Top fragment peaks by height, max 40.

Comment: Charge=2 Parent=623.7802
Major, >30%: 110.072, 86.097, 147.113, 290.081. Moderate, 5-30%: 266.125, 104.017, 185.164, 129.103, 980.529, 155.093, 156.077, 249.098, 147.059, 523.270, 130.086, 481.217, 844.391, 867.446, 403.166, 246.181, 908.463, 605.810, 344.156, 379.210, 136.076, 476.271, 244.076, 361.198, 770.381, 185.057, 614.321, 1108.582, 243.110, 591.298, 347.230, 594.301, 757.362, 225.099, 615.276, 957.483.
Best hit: C(+71.04)DLSYLHTSH [0.99]
Formula: C53H79N15O18S; Calculated mass: 1245.5448 Da; Intensity explained: 46%
Marked peaks:
- 86.097: immonium L/I
- 110.072: immonium H
- 136.076: immonium Y
- 147.059: a1+
- 156.077: y1+
- 225.099: y2-H2O+
- 243.110: y2+
- 290.081: b2+
- 344.156: y3+
- 403.166: b3+
- 481.217: y4+
- 594.301: y5+
- 615.276: precursor-NH3++
- 757.362: y6+
- 844.391: y7+
- 957.483: y8+

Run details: Sample source (organism): Bos taurus. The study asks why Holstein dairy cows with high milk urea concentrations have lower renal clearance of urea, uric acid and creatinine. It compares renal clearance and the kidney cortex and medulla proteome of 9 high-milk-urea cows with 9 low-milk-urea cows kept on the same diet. Sample details: strain: German Holstein; material: kidney cortex and medulla; medium: total mixed ration, 15% crude protein. Enzymatic digestion was performed using trypsin. Instrument: Q Exactive HF.